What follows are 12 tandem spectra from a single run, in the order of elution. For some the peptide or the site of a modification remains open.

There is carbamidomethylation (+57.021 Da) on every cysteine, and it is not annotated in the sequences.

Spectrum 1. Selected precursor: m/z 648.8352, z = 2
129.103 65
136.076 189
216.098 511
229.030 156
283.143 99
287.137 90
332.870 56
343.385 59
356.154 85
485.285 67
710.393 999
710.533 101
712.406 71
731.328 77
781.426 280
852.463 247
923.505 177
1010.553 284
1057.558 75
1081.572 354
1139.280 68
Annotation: 710.39 = y7, 216.10 = b2, 1081.57 = y12, 1010.55 = y11, 781.43 = y8, 852.46 = y9, 923.51 = y10, 287.14 = b3, 356.15 = b4-H2O, 485.29 = y5
Hits:
1) SQASAAAPQPAAAR [99%]
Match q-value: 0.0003
Organism: Homo sapiens
Precursor neutral mass: 1295.656 Da

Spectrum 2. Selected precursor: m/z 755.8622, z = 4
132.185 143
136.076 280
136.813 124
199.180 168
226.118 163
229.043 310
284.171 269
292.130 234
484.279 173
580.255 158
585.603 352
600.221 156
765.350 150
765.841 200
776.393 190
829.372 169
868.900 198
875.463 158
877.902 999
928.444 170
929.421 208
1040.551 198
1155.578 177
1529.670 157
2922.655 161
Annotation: 877.90 = y16++, 585.60 = y16+++, 136.08 = imm. Y, 284.17 = y2, 292.13 = YQ internal, 1040.55 = y9, 868.90 = y16-H2O++, 1155.58 = y10, 484.28 = b4, 829.37 = y15++, 199.18 = a2, 226.12 = PQ internal, 1529.67 = y14, 765.35 = y14++
Hits:
1) ILQEYQVQYTPQGDSDN(+0.98)GKENQTVHK [85%]
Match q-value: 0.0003
Organism: Homo sapiens
Precursor neutral mass: 3019.420 Da

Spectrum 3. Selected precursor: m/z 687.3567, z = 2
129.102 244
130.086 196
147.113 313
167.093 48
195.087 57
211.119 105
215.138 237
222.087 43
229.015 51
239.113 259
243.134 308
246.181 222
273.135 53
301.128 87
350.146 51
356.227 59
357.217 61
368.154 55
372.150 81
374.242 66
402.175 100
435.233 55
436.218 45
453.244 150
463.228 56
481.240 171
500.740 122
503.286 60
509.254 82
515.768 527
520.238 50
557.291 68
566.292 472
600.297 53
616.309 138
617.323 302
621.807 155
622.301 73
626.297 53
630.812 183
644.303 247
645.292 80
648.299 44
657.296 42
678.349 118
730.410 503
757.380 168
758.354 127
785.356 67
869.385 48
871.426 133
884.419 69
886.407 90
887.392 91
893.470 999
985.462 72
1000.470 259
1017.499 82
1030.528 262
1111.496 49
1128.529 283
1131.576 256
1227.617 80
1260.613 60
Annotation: 893.47 = y7, 515.77 = y8++, 730.41 = y6, 566.29 = y9++, 147.11 = y1, 243.13 = b2, 617.32 = y5, 1128.53 = b9, 1030.53 = y8, 239.11 = TH internal, 1000.47 = b8, 1131.58 = y9, 644.30 = b5, 129.10 = y1-H2O, 215.14 = a2, 246.18 = y2, 130.09 = y1-NH3, 630.81 = y10++, 481.24 = b4, 757.38 = b6, 621.81 = y10-H2O++, 453.24 = a4, 616.31 = a5, 871.43 = b7, 500.74 = b8++, 678.35 = prec-H2O++, 211.12 = TH-CO internal, 402.18 = THY internal, 301.13 = HY internal, 372.15 = NEQ internal, 622.30 = y10-NH3++, 557.29 = y9-H2O++, 374.24 = y3, 1260.61 = y10, 503.29 = y4, 356.23 = y3-H2O, 463.23 = b4-H2O, 368.15 = ETH internal, 273.14 = HY-CO internal, 600.30 = y5-NH3, 626.30 = b5-H2O, 350.15 = ETH-H2O internal, 520.24 = YLNE internal, 1111.50 = b9-NH3, 436.22 = b7++
Hits:
1) IETHYLNEQVK [99%]
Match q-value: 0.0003
Organism: Homo sapiens
Precursor neutral mass: 1372.699 Da

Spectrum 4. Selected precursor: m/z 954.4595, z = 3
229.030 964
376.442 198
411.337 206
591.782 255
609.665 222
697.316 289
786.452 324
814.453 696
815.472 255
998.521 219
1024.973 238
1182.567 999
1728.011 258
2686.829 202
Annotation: 1182.57 = y12, 814.45 = b7, 697.32 = y7, 591.78 = y12++
Hits:
1) RWSLASLPSSGYGTNTPSSTLSSSSSSR at M+1 [50%]
2) RWSLASLPSSGYGTN(+0.98)TPSSTLSSSSSSR [10%]
Deamidation and a 13C precursor both add about 1 Da.
Precursor neutral mass: 2860.357 Da (M+1 peak)

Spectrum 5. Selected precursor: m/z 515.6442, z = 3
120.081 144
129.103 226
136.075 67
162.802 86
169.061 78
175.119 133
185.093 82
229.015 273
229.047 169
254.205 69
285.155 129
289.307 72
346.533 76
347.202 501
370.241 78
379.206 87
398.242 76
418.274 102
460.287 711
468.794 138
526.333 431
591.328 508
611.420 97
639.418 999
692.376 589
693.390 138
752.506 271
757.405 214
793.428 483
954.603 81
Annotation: 639.42 = b6, 460.29 = y4, 692.38 = y6, 591.33 = y5, 347.20 = y3, 793.43 = y7, 526.33 = b5, 752.51 = b7, 468.79 = b9-H2O++, 175.12 = y1, 285.16 = K(+27.99)GA internal, 418.27 = b8-H2O++, 611.42 = a6, 954.60 = b9, 398.24 = LK(+27.99)GA internal
Hits:
1) KLK(+27.99)GAILTTMLATR [85%]
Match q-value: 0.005
Precursor neutral mass: 1543.911 Da

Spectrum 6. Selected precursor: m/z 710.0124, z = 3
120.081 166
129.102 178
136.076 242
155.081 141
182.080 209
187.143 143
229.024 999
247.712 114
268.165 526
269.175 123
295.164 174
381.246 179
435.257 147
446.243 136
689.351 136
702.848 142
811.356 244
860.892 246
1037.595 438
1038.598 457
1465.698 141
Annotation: 860.89 = b15++, 811.36 = b14++, 136.08 = imm. Y, 182.08 = y1, 295.16 = y2
Hits:
1) KDPYGKPVDM(+15.99)WACGVILY [70%]
2) KDPYGKPVDMW(+15.99)ACGVILY [10%]
3) KDPYGKP(+15.99)VDMWACGVILY [5%]
These differ only in where the modification sits.
Organism: Homo sapiens
Precursor neutral mass: 2127.015 Da

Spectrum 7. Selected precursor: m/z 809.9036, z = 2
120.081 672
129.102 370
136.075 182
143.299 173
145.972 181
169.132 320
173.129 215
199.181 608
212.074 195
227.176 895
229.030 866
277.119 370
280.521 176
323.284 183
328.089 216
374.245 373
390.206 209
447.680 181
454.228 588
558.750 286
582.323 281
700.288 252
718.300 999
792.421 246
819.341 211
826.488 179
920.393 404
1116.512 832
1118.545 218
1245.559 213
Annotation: 718.30 = y6, 227.18 = b2, 1116.51 = y10, 120.08 = imm. F, 199.18 = a2, 920.39 = y8, 374.25 = b3, 277.12 = FE internal, 582.32 = b5-H2O, 700.29 = y6-H2O, 1245.56 = y11, 819.34 = y7
Hits:
1) LLFEPVTTPCGHTF [90%]
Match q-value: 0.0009
Organism: Homo sapiens
Precursor neutral mass: 1617.793 Da

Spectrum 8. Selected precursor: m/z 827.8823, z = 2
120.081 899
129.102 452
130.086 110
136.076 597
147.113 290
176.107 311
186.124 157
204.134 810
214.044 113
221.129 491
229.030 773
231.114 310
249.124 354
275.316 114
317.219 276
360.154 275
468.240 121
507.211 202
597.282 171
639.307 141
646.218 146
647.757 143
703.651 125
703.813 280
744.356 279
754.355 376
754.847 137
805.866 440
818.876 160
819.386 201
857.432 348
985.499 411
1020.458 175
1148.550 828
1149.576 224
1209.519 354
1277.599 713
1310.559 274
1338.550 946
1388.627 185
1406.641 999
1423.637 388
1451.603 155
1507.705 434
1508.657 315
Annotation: 1406.64 = y11, 1338.55 = b10, 120.08 = imm. F, 1148.55 = y9, 204.13 = y2, 1277.60 = y10, 136.08 = imm. Y, 221.13 = a2, 129.10 = y1-H2O, 1507.71 = y12, 985.50 = y8, 754.36 = y12++, 249.12 = b2, 857.43 = y7, 1508.66 = b12, 231.11 = b2-H2O, 147.11 = y1, 703.81 = y11++, 744.36 = y6, 317.22 = y3, 360.15 = b3-H2O, 1310.56 = a10, 507.21 = b4, 819.39 = prec-NH3++, 1388.63 = y11-H2O, 597.28 = y5, 818.88 = prec-H2O++, 186.12 = y2-H2O, 639.31 = y10++, 468.24 = y4, 130.09 = y1-NH3
Hits:
1) FTEEYQLFEELGK, carrying a sodium ion in place of a proton (+21.982 Da) at an undetermined site [90%]
Organism: Homo sapiens
Precursor neutral mass: 1653.750 Da

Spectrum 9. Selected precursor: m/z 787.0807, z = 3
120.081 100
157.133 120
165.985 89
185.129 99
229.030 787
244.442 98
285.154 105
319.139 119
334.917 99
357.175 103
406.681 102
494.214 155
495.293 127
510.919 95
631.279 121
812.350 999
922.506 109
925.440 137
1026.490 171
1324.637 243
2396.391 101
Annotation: 812.35 = y6, 1324.64 = y12, 1026.49 = y8, 925.44 = y7, 495.29 = PLQGV internal, 631.28 = PCHVH internal, 157.13 = a2, 319.14 = y2, 922.51 = b10, 357.18 = b4, 406.68 = y6++, 185.13 = b2
Hits:
1) IAGDAPLQGVLGGALTIPCHVHY [90%]
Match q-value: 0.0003
Organism: Homo sapiens
Precursor neutral mass: 2358.220 Da

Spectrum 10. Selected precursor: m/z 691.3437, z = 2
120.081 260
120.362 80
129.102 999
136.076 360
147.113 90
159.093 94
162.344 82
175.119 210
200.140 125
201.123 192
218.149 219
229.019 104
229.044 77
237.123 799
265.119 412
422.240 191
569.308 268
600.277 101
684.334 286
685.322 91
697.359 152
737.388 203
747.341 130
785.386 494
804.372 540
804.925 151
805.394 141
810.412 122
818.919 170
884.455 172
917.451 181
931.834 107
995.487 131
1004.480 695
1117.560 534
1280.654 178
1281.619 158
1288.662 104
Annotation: 237.12 = a2, 1004.48 = y8, 804.37 = y6, 1117.56 = y9, 265.12 = b2, 136.08 = imm. Y, 120.08 = imm. F, 175.12 = y1, 201.12 = LS internal, 917.45 = y7, 1280.65 = y10, 747.34 = y5, 600.28 = y4
Hits:
1) TYLSLGFYFDR [99%]
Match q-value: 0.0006
Organism: Homo sapiens
Precursor neutral mass: 1380.673 Da

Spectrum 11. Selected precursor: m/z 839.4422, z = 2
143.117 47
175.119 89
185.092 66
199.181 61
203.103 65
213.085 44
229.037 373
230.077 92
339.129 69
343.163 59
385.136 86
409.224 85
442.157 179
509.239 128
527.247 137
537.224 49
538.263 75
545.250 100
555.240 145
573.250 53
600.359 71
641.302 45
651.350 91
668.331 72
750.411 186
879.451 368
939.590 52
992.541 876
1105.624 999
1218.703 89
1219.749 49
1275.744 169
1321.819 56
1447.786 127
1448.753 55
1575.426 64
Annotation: 1105.62 = y9, 992.54 = y8, 879.45 = y7, 750.41 = y6, 442.16 = b5-H2O, 1275.74 = y11, 555.24 = b6-H2O, 1447.79 = y13, 230.08 = GN(+0.98)G internal, 651.35 = y5, 1218.70 = y10, 175.12 = y1, 385.14 = b4-H2O, 409.22 = y3, 538.26 = y4, 668.33 = b7-H2O, 203.10 = a2, 343.16 = GN(+0.98)GI internal, 573.25 = b6, 213.09 = b2-H2O
Hits:
1) ETGN(+0.98)GIILEVLEAYR [90%]
Organism: Homo sapiens
Precursor neutral mass: 1676.870 Da

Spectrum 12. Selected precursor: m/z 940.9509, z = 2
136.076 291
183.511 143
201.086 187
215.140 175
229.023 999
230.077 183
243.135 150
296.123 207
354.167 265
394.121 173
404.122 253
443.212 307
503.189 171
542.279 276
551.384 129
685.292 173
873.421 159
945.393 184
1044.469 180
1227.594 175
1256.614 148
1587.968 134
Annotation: 443.21 = b4, 136.08 = imm. Y, 542.28 = b5, 354.17 = b3-H2O, 404.12 = CQD internal, 296.12 = y2, 201.09 = EA internal, 945.39 = b8, 230.08 = DN internal, 1044.47 = b9, 215.14 = a2, 394.12 = y3-NH3, 503.19 = VCQD internal, 243.14 = b2
Hits:
1) ELEAVCQDVLSLLDNY [90%]
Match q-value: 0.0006
Organism: Homo sapiens
Precursor neutral mass: 1879.887 Da

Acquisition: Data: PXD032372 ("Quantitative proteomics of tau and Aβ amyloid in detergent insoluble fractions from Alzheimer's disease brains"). Sample origin: Homo sapiens. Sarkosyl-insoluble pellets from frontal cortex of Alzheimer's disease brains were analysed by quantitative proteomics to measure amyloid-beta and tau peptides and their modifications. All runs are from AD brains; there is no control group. Recorded for this sample: material: frontal cortex; clinical group: Alzheimer's disease. Peptides were generated by digestion with trypsin. Recorded with HCD fragmentation (instrument: Orbitrap Eclipse).